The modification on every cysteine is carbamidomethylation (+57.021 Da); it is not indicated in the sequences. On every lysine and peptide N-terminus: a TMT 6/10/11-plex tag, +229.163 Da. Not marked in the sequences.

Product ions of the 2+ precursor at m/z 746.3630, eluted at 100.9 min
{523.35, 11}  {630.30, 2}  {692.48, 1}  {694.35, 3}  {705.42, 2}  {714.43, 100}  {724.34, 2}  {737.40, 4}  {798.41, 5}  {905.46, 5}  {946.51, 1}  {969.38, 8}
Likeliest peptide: TM(+15.99)TDCDFK, 90%
Modifications: oxidation on M2
Molecular formula: C57[13C]8H104N12[15N]2O21S2
Monoisotopic mass: 1490.7151 Da
Error: -2.4 ppm
Explained intensity: 21%
Organism: Rattus norvegicus
Precursor neutral mass: 1490.711 Da
Fragment matches:
mz,ion
523.35,y2+
969.38,b6+
798.41,y4+
737.40,precursor-H2O++
694.35,b4+

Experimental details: Sample origin: Rattus norvegicus. Experimental condition: strain: Han Wistar (RjHan:WI); time: 12 weeks on diet; diet: CDAA and CSAA animals mixed in one TMT plex. Proteolytic enzyme: trypsin. Fragmentation: CID; instrument: Orbitrap Fusion Lumos. MS2 resolution: low (0.5 m/z tolerance).